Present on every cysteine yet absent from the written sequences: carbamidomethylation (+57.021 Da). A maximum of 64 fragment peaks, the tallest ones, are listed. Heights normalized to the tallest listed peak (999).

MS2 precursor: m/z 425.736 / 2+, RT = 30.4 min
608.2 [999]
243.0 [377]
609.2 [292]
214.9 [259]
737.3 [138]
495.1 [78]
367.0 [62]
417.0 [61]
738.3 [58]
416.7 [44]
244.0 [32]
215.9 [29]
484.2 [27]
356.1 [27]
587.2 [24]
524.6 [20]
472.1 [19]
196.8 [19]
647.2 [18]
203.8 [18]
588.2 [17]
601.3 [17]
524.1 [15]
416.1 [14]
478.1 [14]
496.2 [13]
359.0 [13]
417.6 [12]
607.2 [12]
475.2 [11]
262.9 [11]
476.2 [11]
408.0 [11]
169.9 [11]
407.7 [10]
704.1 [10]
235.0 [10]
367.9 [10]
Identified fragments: 214.9 a2, 243.0 b2, 356.1 b3, 367.0 y3, 367.9 y3 isotope, 416.7 precursor-H2O(2+), 484.2 b4, 495.1 y4, 496.2 y4 isotope, 608.2 y5, 609.2 y5 isotope, 737.3 y6, 738.3 y6 isotope
Putative peptide: IELQYGK
Est. probability: 0.99
Theoretical neutral mass: 849.4596 Da | Intensity explained: 84% | Bond coverage: 4 of 6 | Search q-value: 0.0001 | Residues whose order the peaks leave open: Y5-K7

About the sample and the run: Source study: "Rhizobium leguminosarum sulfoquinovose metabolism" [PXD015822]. Species of origin: Rhizobium cf. leguminosarum. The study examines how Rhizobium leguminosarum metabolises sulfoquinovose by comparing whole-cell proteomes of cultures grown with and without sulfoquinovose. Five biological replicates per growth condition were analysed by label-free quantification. Sample details: material: whole cell lysate; treatment: sulfoquinovose. Protein cleavage by trypsin. Data were collected with CID fragmentation on LTQ Orbitrap Elite. The fragment scans are low resolution (about ±0.5 m/z).